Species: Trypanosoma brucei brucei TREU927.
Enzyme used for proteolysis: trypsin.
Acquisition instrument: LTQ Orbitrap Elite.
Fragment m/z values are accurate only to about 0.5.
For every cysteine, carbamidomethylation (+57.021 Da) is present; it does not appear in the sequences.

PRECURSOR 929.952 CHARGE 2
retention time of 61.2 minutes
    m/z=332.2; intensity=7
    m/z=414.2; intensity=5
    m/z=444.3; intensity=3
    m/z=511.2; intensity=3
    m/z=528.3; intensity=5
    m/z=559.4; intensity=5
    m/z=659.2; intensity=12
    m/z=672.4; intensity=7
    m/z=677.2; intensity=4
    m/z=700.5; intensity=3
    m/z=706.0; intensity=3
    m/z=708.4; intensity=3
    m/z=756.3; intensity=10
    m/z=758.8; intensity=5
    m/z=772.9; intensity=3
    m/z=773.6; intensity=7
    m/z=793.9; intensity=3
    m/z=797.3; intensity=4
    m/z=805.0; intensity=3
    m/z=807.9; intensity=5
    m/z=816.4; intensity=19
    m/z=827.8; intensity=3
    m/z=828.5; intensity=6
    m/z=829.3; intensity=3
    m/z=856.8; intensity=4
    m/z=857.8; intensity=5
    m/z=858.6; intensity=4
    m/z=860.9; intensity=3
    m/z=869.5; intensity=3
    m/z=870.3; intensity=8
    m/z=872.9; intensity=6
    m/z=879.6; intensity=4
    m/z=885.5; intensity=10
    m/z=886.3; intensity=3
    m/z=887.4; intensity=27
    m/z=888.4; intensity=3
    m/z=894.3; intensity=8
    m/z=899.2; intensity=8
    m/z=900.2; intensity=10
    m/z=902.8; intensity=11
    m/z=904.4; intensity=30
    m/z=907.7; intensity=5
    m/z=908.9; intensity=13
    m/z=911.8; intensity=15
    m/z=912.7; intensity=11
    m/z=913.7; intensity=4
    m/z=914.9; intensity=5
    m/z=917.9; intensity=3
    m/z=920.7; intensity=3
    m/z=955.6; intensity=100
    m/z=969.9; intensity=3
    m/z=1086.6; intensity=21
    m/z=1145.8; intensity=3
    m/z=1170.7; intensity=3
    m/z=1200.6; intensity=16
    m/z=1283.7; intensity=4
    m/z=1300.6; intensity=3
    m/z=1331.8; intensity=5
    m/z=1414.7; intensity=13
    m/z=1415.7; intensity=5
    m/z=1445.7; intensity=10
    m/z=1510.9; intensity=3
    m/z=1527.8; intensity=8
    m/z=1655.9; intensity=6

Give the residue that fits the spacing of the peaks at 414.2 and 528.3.
Observed difference: 114.1. Matching residue: asparagine (N). Residue mass: 114.0.

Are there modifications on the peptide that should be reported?
The answer is no.

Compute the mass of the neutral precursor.
(m/z − 1.00728) × 2 = 1857.889 Da.

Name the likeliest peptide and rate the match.
NIWNMNMPGELNIGAGK [99%]

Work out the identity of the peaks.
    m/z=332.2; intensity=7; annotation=y4
    m/z=414.2; intensity=5; annotation=b3
    m/z=444.3; intensity=3; annotation=?
    m/z=511.2; intensity=3; annotation=b4-NH3
    m/z=528.3; intensity=5; annotation=b4
    m/z=559.4; intensity=5; annotation=y6
    m/z=659.2; intensity=12; annotation=b5
    m/z=672.4; intensity=7; annotation=y7
    m/z=677.2; intensity=4; annotation=?
    m/z=700.5; intensity=3; annotation=?
    m/z=706.0; intensity=3; annotation=?
    m/z=708.4; intensity=3; annotation=?
    m/z=756.3; intensity=10; annotation=b6-NH3
    m/z=758.8; intensity=5; annotation=?
    m/z=772.9; intensity=3; annotation=?
    m/z=773.6; intensity=7; annotation=?
    m/z=793.9; intensity=3; annotation=?
    m/z=797.3; intensity=4; annotation=?
    m/z=805.0; intensity=3; annotation=?
    m/z=807.9; intensity=5; annotation=?
    m/z=816.4; intensity=19; annotation=y15^2
    m/z=827.8; intensity=3; annotation=?
    m/z=828.5; intensity=6; annotation=?
    m/z=829.3; intensity=3; annotation=?
    m/z=856.8; intensity=4; annotation=?
    m/z=857.8; intensity=5; annotation=?
    m/z=858.6; intensity=4; annotation=?
    m/z=860.9; intensity=3; annotation=?
    m/z=869.5; intensity=3; annotation=?
    m/z=870.3; intensity=8; annotation=?
    m/z=872.9; intensity=6; annotation=y16^2
    m/z=879.6; intensity=4; annotation=?
    m/z=885.5; intensity=10; annotation=?
    m/z=886.3; intensity=3; annotation=?
    m/z=887.4; intensity=27; annotation=b7-NH3
    m/z=888.4; intensity=3; annotation=b7-NH3 M+1
    m/z=894.3; intensity=8; annotation=?
    m/z=899.2; intensity=8; annotation=?
    m/z=900.2; intensity=10; annotation=?
    m/z=902.8; intensity=11; annotation=?
    m/z=904.4; intensity=30; annotation=b7
    m/z=907.7; intensity=5; annotation=?
    m/z=908.9; intensity=13; annotation=?
    m/z=911.8; intensity=15; annotation=?
    m/z=912.7; intensity=11; annotation=?
    m/z=913.7; intensity=4; annotation=?
    m/z=914.9; intensity=5; annotation=?
    m/z=917.9; intensity=3; annotation=?
    m/z=920.7; intensity=3; annotation=?
    m/z=955.6; intensity=100; annotation=y10
    m/z=969.9; intensity=3; annotation=?
    m/z=1086.6; intensity=21; annotation=y11
    m/z=1145.8; intensity=3; annotation=?
    m/z=1170.7; intensity=3; annotation=?
    m/z=1200.6; intensity=16; annotation=y12
    m/z=1283.7; intensity=4; annotation=b11-NH3
    m/z=1300.6; intensity=3; annotation=b11
    m/z=1331.8; intensity=5; annotation=?
    m/z=1414.7; intensity=13; annotation=b12
    m/z=1415.7; intensity=5; annotation=b12 M+1
    m/z=1445.7; intensity=10; annotation=y14
    m/z=1510.9; intensity=3; annotation=?
    m/z=1527.8; intensity=8; annotation=b13
    m/z=1655.9; intensity=6; annotation=b15

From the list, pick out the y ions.
y4, y6, y7, y10, y11, y12, y14, y15 and y16.